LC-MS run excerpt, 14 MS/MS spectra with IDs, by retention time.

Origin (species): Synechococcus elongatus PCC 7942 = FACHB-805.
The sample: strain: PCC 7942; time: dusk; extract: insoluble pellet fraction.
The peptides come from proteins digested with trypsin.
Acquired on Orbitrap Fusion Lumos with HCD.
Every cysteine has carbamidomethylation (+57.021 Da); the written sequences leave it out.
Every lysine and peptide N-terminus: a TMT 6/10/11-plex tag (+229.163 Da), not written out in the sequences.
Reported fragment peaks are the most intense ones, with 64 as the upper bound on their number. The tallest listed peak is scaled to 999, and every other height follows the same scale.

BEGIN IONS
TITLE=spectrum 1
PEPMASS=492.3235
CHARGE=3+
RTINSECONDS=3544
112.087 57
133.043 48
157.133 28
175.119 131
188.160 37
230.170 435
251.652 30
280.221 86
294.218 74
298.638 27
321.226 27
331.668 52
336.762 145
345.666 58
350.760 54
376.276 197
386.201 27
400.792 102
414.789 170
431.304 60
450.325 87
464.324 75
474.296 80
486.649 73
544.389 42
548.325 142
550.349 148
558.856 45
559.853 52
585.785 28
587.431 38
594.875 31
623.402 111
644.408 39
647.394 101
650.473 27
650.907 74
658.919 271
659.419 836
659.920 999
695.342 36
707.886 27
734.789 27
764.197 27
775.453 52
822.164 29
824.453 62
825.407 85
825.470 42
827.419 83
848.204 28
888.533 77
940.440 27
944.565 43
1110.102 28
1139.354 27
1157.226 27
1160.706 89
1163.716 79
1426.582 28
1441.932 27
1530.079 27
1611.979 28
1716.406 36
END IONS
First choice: KIQVGDK, high, 99%
Assignments: intact tag at 230.170, b1 2+ at 294.218, b2 2+ at 350.760, y1 at 376.276, b3 2+ at 414.789, b4 2+ at 464.324, precursor-NH3 3+ at 486.649, y3 at 548.325, b6 2+ at 550.349, b1 at 587.431, y4 at 647.394, y5 at 775.453, y6 at 888.533

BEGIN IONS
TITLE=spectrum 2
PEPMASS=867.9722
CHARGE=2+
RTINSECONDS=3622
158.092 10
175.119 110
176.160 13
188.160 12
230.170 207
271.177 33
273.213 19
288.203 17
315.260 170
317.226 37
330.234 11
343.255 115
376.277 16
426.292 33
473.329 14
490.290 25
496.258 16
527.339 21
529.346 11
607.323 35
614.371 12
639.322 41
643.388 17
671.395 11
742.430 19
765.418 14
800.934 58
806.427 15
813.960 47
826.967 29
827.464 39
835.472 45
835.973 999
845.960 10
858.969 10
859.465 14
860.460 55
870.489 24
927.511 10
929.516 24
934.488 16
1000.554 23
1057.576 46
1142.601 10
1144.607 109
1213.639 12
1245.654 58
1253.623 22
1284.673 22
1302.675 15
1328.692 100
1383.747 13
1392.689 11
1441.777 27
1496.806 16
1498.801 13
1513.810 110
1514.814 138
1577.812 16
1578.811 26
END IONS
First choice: LM[Oxidation]TSGAQGTNAAVIR, high, 99%
Species: Synechococcus elongatus
Assignments: y1-NH3 at 158.092, y1 at 175.119, intact tag at 230.170, y2-NH3 at 271.177, y2 at 288.203, a1 at 315.260, b1 at 343.255, b2-CH4SO at 426.292, b2 at 490.290, b3-CH4SO at 527.339, y5 at 529.346, b4-CH4SO at 614.371, y6 at 643.388, b5-CH4SO at 671.395, b6-CH4SO at 742.430, b6 at 806.427, precursor-CH4SO 2+ at 835.973, precursor-H2O 2+ at 858.969, precursor-NH3 2+ at 859.465, b7-CH4SO at 870.489, b8-CH4SO at 927.511, y9 at 929.516, b7 at 934.488, y10 at 1000.554, y11 at 1057.576, b10-CH4SO at 1142.601, y12 at 1144.607, b11-CH4SO at 1213.639, y13 at 1245.654, b12-CH4SO at 1284.673, y14-CH4SO at 1328.692, b13-CH4SO at 1383.747, y14 at 1392.689

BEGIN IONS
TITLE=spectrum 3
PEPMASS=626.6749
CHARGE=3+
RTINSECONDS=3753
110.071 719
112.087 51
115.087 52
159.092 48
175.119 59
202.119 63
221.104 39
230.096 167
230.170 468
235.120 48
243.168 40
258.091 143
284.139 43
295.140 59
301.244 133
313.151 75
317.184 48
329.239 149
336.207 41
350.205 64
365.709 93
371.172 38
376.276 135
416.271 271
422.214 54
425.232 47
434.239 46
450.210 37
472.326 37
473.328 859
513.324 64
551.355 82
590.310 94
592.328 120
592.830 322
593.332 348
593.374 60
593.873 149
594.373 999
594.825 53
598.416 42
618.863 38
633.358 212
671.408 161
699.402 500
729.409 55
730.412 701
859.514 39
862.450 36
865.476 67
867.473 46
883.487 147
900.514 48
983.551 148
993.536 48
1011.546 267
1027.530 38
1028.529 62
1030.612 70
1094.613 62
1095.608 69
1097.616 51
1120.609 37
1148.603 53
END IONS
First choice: VSPWPSQHPCPK, high, 99%
Species: Synechococcus elongatus
Assignments: Imm-H at 110.071, Imm-W at 159.092, int. PC-CO at 230.096, intact tag at 230.170, int. HP at 235.120, int. PC at 258.091, int. PW at 284.139, int. PSQ-H2O at 295.140, a1 at 301.244, int. PSQ at 313.151, y3 2+ at 317.184, b1 at 329.239, y4 2+ at 365.709, int. SPW at 371.172, y1 at 376.276, b2 at 416.271, y5 2+ at 434.239, int. PSQH at 450.210, y2 at 473.328, b3 at 513.324, y8 2+ at 590.310, y3 at 633.358, a4 at 671.408, b4 at 699.402, y4 at 730.412, b6-H2O at 865.476, y5 at 867.473, b6 at 883.487, a7 at 983.551, b7-H2O at 993.536, b7 at 1011.546, a8 at 1120.609, b8 at 1148.603

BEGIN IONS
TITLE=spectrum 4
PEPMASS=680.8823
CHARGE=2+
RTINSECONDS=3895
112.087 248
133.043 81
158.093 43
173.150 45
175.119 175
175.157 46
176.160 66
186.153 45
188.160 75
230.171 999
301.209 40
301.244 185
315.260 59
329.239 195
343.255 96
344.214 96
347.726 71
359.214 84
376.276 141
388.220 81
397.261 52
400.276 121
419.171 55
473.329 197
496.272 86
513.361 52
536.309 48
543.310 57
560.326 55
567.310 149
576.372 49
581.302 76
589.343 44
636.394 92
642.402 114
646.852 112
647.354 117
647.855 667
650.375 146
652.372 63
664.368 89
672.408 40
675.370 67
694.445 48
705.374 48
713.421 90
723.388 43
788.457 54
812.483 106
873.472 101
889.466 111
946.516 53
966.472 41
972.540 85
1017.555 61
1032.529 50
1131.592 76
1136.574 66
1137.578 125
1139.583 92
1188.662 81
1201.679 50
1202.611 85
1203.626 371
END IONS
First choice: NAGALGVICTR, fairly high, 90%
Species: Synechococcus elongatus
Assignments: Imm-R-NH3 at 112.087, Imm-C(cam) at 133.043, y1-NH3 at 158.093, y1 at 175.119, intact tag at 230.171, b1 at 344.214, y3-NH3 at 419.171, b4 at 543.310, y6 at 705.374, b6 at 713.421, b7 at 812.483, y9 at 946.516, y10 at 1017.555

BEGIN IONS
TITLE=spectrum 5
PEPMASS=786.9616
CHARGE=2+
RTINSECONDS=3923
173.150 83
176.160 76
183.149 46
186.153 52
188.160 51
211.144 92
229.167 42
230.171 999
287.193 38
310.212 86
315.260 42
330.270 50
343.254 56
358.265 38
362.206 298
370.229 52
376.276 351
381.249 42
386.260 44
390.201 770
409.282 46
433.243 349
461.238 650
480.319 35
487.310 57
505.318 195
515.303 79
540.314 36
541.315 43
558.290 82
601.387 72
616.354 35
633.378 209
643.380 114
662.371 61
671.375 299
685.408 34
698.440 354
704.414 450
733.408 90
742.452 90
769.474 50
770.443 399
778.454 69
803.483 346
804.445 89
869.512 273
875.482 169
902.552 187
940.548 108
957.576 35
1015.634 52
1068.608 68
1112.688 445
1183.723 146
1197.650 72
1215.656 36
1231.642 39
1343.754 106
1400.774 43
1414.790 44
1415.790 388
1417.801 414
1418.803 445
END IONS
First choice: GVEFAAAPPQK, high, 99%
Assignments: intact tag at 230.171, b1 at 287.193, a2 at 358.265, y1 at 376.276, b2 at 386.260, a3 at 487.310, b3 at 515.303, y3 at 601.387, b4 at 662.371, y4 at 698.440, b5 at 733.408, y5 at 769.474, precursor-NH3 2+ at 778.454, b6 at 804.445, b7 at 875.482, b10 at 1197.650

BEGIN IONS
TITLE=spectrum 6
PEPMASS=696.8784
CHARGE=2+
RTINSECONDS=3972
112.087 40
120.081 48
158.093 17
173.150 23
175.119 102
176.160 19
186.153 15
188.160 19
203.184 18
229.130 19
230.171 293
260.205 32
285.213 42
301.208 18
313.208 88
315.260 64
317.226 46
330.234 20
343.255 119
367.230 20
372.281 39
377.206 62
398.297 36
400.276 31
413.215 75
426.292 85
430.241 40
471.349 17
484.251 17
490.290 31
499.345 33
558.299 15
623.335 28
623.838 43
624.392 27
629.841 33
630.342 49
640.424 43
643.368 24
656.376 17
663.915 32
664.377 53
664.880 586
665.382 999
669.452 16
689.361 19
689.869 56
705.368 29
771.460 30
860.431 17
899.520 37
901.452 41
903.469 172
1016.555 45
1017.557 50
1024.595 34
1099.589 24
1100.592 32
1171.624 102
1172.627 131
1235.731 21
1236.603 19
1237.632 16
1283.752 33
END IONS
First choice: M[Oxidation]LPTFQPSAR, fairly high, 90%
Assignments: Imm-R-NH3 at 112.087, Imm-F at 120.081, y1-NH3 at 158.093, y1 at 175.119, y2-NH3 at 229.130, intact tag at 230.171, b1 at 377.206, y4-NH3 at 413.215, b2-CH4SO at 426.292, y4 at 430.241, b2 at 490.290, y5 at 558.299, b4-CH4SO at 624.392, precursor-CH4SO 2+ at 664.880, y6 at 705.368, b5-CH4SO at 771.460, b6-CH4SO at 899.520, y8 at 903.469, y9 at 1016.555, y9 iso1 at 1017.557

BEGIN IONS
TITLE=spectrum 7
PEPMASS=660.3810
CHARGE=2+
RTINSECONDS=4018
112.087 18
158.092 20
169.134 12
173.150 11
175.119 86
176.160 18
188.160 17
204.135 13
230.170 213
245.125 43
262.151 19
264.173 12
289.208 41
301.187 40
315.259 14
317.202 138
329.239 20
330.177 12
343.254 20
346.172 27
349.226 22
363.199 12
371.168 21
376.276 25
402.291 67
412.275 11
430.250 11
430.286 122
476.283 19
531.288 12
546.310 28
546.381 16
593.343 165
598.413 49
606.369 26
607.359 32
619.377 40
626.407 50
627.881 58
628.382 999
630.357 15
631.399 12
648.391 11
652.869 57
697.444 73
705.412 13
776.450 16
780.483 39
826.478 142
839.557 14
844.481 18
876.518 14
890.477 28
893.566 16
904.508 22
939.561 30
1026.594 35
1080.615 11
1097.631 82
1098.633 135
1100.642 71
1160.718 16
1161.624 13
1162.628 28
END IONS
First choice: SLPVAM[Oxidation]LTSR, high, 99%
Assignments: Imm-R-NH3 at 112.087, y1-NH3 at 158.092, y1 at 175.119, intact tag at 230.170, y2-NH3 at 245.125, y2 at 262.151, a1 at 289.208, b1 at 317.202, y3-NH3 at 346.172, y3 at 363.199, a2 at 402.291, b2-H2O at 412.275, b2 at 430.286, y4 at 476.283, a4 at 598.413, b4 at 626.407, precursor-CH4SO 2+ at 628.382, y6-CH4SO at 630.357, b5 at 697.444, b6-CH4SO at 780.483, b6-H2O at 826.478, b6 at 844.481, y8 at 890.477, b7-CH4SO at 893.566, b7-H2O at 939.561

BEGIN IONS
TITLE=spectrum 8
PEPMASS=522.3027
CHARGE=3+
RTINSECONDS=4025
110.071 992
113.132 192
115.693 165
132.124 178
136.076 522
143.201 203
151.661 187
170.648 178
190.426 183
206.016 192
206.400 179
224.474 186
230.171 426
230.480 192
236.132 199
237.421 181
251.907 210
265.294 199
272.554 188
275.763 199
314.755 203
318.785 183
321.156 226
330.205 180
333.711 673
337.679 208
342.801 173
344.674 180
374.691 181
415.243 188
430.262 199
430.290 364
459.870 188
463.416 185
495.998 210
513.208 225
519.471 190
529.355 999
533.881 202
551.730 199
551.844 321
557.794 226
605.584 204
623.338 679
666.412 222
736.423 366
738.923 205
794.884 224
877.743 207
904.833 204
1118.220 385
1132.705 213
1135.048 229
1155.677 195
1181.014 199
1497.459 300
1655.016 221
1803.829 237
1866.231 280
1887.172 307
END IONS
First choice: SLVHYICSK, high, 99%
Species: Synechococcus elongatus
Assignments: Imm-H at 110.071, Imm-Y at 136.076, intact tag at 230.171, b4 2+ at 333.711, b5 2+ at 415.243, b2 at 430.290, b3 at 529.355, y3 at 623.338, b4 at 666.412, y4 at 736.423

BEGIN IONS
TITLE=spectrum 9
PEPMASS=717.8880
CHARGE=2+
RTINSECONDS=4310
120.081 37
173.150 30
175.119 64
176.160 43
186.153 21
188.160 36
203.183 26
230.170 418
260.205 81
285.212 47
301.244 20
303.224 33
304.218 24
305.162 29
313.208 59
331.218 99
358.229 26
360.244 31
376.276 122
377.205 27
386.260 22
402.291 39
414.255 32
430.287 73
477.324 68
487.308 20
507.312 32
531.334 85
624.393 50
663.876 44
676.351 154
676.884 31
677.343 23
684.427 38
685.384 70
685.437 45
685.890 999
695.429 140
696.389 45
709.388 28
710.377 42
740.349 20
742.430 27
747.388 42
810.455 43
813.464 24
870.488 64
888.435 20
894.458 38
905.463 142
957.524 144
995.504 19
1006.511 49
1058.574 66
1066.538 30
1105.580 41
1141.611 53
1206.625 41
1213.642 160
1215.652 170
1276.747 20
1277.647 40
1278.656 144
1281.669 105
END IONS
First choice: M[Oxidation]TFDAFTK, high, 99%
Assignments: Imm-F at 120.081, intact tag at 230.170, y1 at 376.276, b1 at 377.205, b2-CH4SO at 414.255, y2 at 477.324, y3 at 624.393, b4-CH4SO at 676.351, b4-CH4SO iso1 at 677.343, precursor-CH4SO 2+ at 685.890, y4 at 695.429, b4 at 740.349, b5-CH4SO at 747.388, y5 at 810.455, b6-CH4SO at 894.458, y6 at 957.524, b7-CH4SO at 995.504, y7 at 1058.574

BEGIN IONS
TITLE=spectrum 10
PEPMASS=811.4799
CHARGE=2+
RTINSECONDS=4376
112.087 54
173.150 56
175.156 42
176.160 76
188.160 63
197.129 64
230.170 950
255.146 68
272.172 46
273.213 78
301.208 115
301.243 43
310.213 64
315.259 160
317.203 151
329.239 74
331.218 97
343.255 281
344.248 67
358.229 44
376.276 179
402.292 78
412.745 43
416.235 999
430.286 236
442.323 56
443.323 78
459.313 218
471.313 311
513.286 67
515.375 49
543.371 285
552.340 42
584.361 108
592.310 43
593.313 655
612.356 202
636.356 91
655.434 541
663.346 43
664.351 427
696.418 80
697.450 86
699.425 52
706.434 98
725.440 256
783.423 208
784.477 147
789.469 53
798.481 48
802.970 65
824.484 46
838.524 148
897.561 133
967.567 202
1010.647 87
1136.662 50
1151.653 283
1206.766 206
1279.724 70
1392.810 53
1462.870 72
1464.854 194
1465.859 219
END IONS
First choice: LQPQQLAGAITPR, high, 99%
Species: Synechococcus elongatus
Assignments: Imm-R-NH3 at 112.087, intact tag at 230.170, y2-NH3 at 255.146, y2 at 272.172, a1 at 315.259, b1 at 343.255, a2 at 443.323, b2 at 471.313, b4 at 696.418, y8 at 798.481, precursor-NH3 2+ at 802.970, b5 at 824.484, b9 at 1136.662, y11 at 1151.653, y12 at 1279.724

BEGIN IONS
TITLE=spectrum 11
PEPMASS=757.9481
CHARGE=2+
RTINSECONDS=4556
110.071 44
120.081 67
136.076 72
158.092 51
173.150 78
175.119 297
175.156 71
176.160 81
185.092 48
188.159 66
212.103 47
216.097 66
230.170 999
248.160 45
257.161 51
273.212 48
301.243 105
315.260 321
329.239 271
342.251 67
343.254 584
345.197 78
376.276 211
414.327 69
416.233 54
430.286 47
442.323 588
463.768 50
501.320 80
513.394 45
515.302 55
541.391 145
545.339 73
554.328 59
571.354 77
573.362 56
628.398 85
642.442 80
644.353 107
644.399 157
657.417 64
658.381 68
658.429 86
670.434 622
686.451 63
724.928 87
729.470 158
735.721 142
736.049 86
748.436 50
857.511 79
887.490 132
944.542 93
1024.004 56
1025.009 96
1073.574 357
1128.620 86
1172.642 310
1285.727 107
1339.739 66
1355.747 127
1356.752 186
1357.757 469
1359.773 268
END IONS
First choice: IVWQTSPSLVR, high, 99%
Assignments: y1-NH3 at 158.092, y1 at 175.119, intact tag at 230.170, y2-NH3 at 257.161, a1 at 315.260, b1 at 343.254, a2 at 414.327, b2 at 442.323, y5-NH3 at 554.328, y5 at 571.354, b3 at 628.398, y6 at 658.381, b5 at 857.511, y8 at 887.490, b6 at 944.542, y9 at 1073.574, b8 at 1128.620, y10 at 1172.642

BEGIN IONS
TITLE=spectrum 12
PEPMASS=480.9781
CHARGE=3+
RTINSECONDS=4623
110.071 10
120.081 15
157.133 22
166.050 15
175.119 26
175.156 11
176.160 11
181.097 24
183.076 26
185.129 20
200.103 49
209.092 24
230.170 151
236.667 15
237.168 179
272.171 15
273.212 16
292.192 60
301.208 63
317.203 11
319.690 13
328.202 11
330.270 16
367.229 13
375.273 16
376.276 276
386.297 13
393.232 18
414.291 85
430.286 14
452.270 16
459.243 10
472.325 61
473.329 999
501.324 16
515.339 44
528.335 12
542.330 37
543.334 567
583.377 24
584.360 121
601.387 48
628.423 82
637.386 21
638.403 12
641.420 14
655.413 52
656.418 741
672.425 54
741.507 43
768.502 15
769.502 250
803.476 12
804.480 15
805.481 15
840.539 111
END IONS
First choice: ALELLAQPK, high, 99%
Species: Synechococcus elongatus
Assignments: int. LA-CO at 157.133, int. LA at 185.129, int. AQ at 200.103, intact tag at 230.170, y2 2+ at 237.168, a1 at 273.212, b1 at 301.208, y4-NH3 2+ at 328.202, y1 at 376.276, a2 at 386.297, b2 at 414.291, y2 at 473.329, a3 at 515.339, b3 at 543.334, y3-H2O at 583.377, y3-NH3 at 584.360, y3 at 601.387, a4 at 628.423, b4-H2O at 638.403, b4 at 656.418, y4 at 672.425, a5 at 741.507, b5 at 769.502, b6 at 840.539

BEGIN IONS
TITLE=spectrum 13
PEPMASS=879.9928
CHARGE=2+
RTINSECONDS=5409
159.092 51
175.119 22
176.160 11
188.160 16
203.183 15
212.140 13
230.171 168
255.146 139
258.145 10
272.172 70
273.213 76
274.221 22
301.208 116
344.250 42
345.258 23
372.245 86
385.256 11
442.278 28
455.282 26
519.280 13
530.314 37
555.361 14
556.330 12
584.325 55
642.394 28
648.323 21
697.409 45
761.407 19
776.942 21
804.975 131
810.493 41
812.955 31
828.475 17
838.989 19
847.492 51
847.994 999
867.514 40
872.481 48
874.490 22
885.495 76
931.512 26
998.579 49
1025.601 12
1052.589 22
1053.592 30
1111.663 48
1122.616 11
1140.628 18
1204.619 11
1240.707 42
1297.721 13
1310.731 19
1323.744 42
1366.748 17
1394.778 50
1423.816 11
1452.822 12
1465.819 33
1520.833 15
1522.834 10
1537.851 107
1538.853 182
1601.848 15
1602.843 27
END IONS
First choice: AAM[Oxidation]ELLGWSIGLPR, high, 99%
Species: Synechococcus elongatus
Assignments: Imm-W at 159.092, y1 at 175.119, intact tag at 230.171, y2-NH3 at 255.146, int. SIG at 258.145, y2 at 272.172, a1 at 273.213, a1 iso1 at 274.221, b1 at 301.208, a2 at 344.250, b2 at 372.245, y3 at 385.256, y4 at 442.278, b3-CH4SO at 455.282, b3 at 519.280, y5 at 555.361, y10 2+ at 556.330, b4-CH4SO at 584.325, y6 at 642.394, b4 at 648.323, b5-CH4SO at 697.409, b5 at 761.407, b6-CH4SO at 810.493, y7 at 828.475, precursor-CH4SO 2+ at 847.994, b7-CH4SO at 867.514, b6 at 874.490, y8 at 885.495, b7 at 931.512, y9 at 998.579, b8-CH4SO at 1053.592, y10 at 1111.663, b9-CH4SO at 1140.628, b9 at 1204.619, y11 at 1240.707, b11-CH4SO at 1310.731, y12-CH4SO at 1323.744, y13-CH4SO at 1394.778, b12-CH4SO at 1423.816

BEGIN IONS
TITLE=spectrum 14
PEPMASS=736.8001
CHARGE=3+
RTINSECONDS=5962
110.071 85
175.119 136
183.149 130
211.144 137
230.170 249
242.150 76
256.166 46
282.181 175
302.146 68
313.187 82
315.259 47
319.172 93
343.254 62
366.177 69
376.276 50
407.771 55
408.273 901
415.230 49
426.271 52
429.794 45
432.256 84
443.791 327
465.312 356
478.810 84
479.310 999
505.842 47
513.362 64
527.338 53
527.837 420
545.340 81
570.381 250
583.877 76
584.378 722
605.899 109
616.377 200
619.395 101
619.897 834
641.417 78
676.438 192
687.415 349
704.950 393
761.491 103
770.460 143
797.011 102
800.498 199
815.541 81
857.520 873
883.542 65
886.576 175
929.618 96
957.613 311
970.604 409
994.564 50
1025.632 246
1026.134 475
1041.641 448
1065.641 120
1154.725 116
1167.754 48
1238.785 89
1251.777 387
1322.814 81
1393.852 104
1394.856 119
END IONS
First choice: LKDAAPLAIGLAALLGSR, high, 99%
Assignments: y1 at 175.119, int. PL-CO at 183.149, int. PL at 211.144, intact tag at 230.170, int. AIG at 242.150, int. LAA at 256.166, int. APL at 282.181, y3-NH3 at 302.146, int. GLAA at 313.187, a1 at 315.259, y3 at 319.172, b1 at 343.254, b3 2+ at 408.273, y4-NH3 at 415.230, y4 at 432.256, b4 2+ at 443.791, b5 2+ at 479.310, b6 2+ at 527.837, y5 at 545.340, b7 2+ at 584.378, y6 at 616.377, b8 2+ at 619.897, b9 2+ at 676.438, y7 at 687.415, b10 2+ at 704.950, b11 2+ at 761.491, b12 2+ at 797.011, y8 at 800.498, b3 at 815.541, y9 at 857.520, b4 at 886.576, a5 at 929.618, b5 at 957.613, y10 at 970.604, y11 at 1041.641, y12 at 1154.725, b7 at 1167.754, b8 at 1238.785, y13 at 1251.777, y14 at 1322.814, y15 at 1393.852, y15 iso1 at 1394.856